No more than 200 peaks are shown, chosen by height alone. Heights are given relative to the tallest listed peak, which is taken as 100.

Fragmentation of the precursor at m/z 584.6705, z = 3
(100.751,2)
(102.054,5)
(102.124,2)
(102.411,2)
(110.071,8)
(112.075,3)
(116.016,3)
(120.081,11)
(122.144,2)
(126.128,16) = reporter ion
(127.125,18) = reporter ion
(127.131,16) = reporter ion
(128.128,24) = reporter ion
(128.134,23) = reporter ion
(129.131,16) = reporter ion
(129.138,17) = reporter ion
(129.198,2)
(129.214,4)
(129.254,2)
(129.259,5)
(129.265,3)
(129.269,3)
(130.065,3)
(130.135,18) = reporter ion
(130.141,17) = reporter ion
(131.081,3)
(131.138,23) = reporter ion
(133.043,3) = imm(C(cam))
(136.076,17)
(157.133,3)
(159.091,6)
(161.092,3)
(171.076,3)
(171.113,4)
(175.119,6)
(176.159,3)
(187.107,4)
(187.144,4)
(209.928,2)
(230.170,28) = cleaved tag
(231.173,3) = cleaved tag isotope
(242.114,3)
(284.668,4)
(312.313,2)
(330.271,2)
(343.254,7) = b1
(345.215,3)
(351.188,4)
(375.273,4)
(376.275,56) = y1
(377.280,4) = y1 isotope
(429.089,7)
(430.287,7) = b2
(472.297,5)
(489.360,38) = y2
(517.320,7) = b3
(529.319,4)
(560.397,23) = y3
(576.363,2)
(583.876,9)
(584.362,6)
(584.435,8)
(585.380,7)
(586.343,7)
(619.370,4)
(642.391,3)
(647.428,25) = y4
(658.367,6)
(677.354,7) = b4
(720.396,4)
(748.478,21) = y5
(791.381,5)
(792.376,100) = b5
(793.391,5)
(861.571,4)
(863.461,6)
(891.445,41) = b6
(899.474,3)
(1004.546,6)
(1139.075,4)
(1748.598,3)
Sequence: (tmt)-LSSC(cam)DVLTSAIK(tmt)
Confidence in the match: very high, 99%
Mods: a TMT 6/10/11-plex tag on the N-terminus, carbamidomethylation on C4 and a TMT 6/10/11-plex tag on K12
Error: -0.5 ppm
Explained intensity: 69%
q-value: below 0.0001
Neutral mass: 1750.990 Da
Stretches of unproven order: none

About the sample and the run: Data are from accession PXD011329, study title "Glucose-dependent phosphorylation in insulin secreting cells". The origin of the sample is Rattus norvegicus. The sample: strain: INS-1E; material: cell lysate; medium: Krebs-Ringer bicarbonate HEPES buffer; multiplexed conditions: high glucose 16.7 mM and low glucose 2.5 mM at 5, 30 and 60 min. Protease: trypsin. Spectra were acquired on LTQ Orbitrap Elite.